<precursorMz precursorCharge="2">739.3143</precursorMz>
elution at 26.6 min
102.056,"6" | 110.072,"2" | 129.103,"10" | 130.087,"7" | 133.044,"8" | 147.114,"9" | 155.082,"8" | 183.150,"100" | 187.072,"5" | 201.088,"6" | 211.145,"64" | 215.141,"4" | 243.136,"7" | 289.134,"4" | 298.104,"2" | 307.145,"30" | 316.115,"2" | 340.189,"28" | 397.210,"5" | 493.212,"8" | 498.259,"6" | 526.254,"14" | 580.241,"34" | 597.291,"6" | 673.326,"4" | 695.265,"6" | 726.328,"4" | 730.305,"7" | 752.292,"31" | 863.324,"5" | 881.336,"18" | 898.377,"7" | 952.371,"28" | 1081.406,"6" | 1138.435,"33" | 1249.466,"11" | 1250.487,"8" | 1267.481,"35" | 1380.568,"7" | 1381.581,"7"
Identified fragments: 102.056: immonium E, 129.103: y1-H2O, 130.087: y1-NH3, 133.044: immonium C(cam), 147.114: y1, 183.150: a2, 187.072: internal EG, 201.088: internal Q(+0.98)A, 211.145: b2, 215.141: internal LE-CO, 243.136: internal LE, 289.134: y2-H2O, 298.104: internal EGQ(+0.98)-H2O, 307.145: y2, 316.115: internal EGQ(+0.98), 340.189: b3, 397.210: b4, 493.212: y4, 498.259: a5, 526.254: b5, 580.241: y5, 597.291: b6, 695.265: y6, 726.328: b7, 730.305: p-H2O²⁺, 752.292: y7, 863.324: y8-H2O, 881.336: y8, 898.377: b9, 952.371: y9, 1081.406: y10, 1138.435: y11, 1249.466: y12-H2O, 1267.481: y12, 1380.568: y13, 1381.581: y13+i
What it could be:
1. PLEGQ(+0.98)AEGDSGEC(+57.02)K: confident, 99%
Monoisotopic mass: 1476.6039 Da | Precursor error: +6.9 ppm | Explained intensity: 96% | Bonds covered: 12 of 13 | Source protein: Nuclear pore complex protein Nup50 (NUP50, Q9UKX7) | Position in protein: 321-334 | Species: Homo sapiens | Residues whose order the peaks leave open: G11-E12

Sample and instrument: Organism: Homo sapiens. The sample: method: Q Exactive, LC-MS/MS. Digestion enzyme: trypsin. Dissociation method: HCD.